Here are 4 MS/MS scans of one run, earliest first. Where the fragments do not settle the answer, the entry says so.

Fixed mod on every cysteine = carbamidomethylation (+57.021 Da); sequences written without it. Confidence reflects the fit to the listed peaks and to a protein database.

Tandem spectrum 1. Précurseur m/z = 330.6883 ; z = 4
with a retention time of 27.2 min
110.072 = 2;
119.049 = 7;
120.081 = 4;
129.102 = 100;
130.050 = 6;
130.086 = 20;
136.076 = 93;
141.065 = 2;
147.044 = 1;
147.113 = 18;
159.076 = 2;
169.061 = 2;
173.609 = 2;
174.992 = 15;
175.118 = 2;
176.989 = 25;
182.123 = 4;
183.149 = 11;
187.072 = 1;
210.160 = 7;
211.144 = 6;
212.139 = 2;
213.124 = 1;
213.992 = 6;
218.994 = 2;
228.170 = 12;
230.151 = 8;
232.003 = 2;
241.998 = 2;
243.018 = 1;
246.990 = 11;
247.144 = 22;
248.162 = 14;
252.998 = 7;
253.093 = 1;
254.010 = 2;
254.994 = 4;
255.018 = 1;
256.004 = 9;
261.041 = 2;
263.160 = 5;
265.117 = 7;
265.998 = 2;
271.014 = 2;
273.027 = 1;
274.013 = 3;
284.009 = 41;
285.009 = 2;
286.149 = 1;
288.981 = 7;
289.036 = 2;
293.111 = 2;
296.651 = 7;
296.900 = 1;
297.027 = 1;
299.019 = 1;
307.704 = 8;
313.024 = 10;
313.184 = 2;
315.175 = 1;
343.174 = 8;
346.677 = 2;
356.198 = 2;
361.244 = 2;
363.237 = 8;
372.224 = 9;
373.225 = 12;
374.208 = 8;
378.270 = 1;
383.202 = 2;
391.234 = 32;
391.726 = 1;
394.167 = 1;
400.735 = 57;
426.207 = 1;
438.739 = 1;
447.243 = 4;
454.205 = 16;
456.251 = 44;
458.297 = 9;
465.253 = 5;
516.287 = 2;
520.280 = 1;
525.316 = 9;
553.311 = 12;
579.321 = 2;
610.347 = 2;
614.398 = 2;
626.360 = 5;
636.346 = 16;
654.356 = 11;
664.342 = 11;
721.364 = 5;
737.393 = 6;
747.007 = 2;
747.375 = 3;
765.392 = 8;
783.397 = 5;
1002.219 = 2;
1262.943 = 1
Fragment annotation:
y1: 147.113
y2: 248.162
y3: 361.244
y4: 458.297
y5: 614.398
y5^2+: 307.704
y6^2+: 372.224
y7^2+: 400.735
y8^2+: 465.253
b2: 228.170
b3: 391.234
b4: 520.280
y1-18: 129.102
y1-17: 130.086
y2-18: 230.151
y7-18^2+: 391.726
y8-18^2+: 456.251
b2-18: 210.160
b2-17: 211.144
b3-18: 373.225
b3-17: 374.208
a3: 363.237
internal EG-28: 159.076
internal EG-18: 169.061
internal EG: 187.072
internal YE-28: 265.117
internal ER: 286.149
internal YE: 293.111
internal GER: 343.174
internal ERP: 383.202
immonium Y: 136.076
Rank 1: KVYEGERPLTK [0.99]
Calculated mass: 1318.7245 Da
Precursor neutral mass: 1318.724 Da

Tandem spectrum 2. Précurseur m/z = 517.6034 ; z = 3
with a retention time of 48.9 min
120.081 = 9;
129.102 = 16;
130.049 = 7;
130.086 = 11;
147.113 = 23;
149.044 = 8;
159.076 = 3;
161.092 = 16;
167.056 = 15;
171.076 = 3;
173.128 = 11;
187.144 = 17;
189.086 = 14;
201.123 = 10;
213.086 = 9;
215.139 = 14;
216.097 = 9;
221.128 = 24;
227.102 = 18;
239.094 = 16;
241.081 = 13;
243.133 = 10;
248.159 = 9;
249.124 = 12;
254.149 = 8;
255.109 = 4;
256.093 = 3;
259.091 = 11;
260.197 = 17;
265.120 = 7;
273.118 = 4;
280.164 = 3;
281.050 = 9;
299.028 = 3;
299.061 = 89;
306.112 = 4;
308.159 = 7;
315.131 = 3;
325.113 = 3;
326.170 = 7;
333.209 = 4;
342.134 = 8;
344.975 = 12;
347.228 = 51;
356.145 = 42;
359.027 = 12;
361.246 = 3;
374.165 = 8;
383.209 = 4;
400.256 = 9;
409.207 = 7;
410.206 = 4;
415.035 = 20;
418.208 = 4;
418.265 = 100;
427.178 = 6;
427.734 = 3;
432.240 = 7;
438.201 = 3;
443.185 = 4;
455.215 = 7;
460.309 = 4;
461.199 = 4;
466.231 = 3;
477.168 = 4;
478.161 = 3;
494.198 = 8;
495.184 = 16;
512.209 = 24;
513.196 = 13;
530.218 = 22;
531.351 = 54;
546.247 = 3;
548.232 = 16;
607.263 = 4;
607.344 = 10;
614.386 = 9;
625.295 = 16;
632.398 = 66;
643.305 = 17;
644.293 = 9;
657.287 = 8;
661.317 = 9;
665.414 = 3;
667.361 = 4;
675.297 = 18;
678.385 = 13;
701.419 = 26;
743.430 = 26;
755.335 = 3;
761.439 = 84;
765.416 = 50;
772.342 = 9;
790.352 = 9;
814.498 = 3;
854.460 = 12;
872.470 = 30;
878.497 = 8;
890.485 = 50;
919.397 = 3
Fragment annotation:
y1: 147.113
y2: 260.197
y3: 347.228
y4: 418.265
y5: 531.351
y6: 632.398
y7: 761.439
y8: 890.485
b2: 189.086
b4: 374.165
b5: 461.199
b6: 548.232
b7: 661.317
b8: 790.352
b9: 919.397
y1-18: 129.102
y1-17: 130.086
y4-18: 400.256
y4-17^2+: 201.123
y6-18: 614.386
y7-18: 743.430
y8-18: 872.470
b2-18: 171.076
b5-18: 443.185
b6-18: 530.218
b7-18: 643.305
b7-17: 644.293
b8-18: 772.342
a2: 161.092
internal AS: 159.076
internal TI-28: 187.144
internal TI: 215.139
internal SQ: 216.097
internal EE-18: 241.081
internal LE: 243.133
internal SQG-18: 255.109
internal EE: 259.091
internal SQG: 273.118
Rank 1: TSQGSSLEETIASLK [0.99]
Calculated mass: 1549.7835 Da
Precursor neutral mass: 1549.788 Da

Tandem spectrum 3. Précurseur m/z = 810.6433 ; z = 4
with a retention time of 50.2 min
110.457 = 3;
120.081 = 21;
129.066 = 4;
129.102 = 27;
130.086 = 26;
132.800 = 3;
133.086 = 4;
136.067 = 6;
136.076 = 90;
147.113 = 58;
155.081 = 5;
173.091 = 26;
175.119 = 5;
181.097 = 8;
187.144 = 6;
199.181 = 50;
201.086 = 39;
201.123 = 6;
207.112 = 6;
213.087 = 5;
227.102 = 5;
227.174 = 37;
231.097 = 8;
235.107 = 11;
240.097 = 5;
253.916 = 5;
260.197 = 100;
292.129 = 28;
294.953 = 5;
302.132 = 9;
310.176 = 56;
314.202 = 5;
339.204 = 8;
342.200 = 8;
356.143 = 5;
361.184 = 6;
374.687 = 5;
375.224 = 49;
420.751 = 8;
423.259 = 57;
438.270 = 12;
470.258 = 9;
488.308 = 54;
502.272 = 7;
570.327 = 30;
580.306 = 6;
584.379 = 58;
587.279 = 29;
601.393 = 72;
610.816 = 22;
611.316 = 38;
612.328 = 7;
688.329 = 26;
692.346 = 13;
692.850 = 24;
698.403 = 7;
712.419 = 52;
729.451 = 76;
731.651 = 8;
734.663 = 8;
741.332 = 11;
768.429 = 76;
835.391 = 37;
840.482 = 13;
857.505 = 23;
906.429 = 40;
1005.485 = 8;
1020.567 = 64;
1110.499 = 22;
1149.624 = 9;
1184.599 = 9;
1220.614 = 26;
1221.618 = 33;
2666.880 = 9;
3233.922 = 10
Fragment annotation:
y1: 147.113
y2: 260.197
y3: 375.224
y4: 488.308
y5: 601.393
y6: 729.451
y1-18: 129.102
y1-17: 130.086
y6-17: 712.419
internal LLD: 342.200
internal QLLD: 470.258
immonium Y: 136.076
Rank 1: LEEEICQ(+0.98)IWGETKCQNAEYKQLLDIK [0.30]; LEEEICQIWGETKCQN(+0.98)AEYKQLLDIK [0.25]; LEEEICQIWGETKCQ(+0.98)NAEYKQLLDIK [0.25]; LEEEICQIWGETKCQNAEYKQLLDIK isolated at M+1 [0.05]
Precursor neutral mass: 3238.544 Da

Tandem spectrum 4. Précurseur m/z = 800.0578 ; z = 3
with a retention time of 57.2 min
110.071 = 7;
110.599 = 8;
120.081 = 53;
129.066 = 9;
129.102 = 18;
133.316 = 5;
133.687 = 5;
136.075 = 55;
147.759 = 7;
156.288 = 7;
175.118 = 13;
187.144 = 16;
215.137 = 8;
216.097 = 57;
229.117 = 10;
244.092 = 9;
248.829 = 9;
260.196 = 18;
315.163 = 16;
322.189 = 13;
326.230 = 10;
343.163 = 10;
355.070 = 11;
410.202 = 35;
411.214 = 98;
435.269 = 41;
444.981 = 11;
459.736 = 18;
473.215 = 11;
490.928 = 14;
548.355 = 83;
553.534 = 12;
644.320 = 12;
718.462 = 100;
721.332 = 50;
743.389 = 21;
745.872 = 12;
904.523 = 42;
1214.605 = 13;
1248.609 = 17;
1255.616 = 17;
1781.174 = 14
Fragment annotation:
y1: 175.118
y2: 322.189
y3: 435.269
y4: 548.355
y6: 718.462
y8: 904.523
y11: 1248.609
b2: 216.097
b3: 315.163
b6: 644.320
b7: 743.389
internal VE: 229.117
internal NE: 244.092
internal NVE: 343.163
immonium F: 120.081
immonium Y: 136.075
Rank 1: TNVESLVNEYDDNGEGIILFR isolated at M+1 [0.90]
Calculated mass: 2396.1496 Da
Precursor neutral mass: 2397.152 Da (M+1 peak)

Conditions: Species sampled: Homo sapiens. Fragmentation: HCD.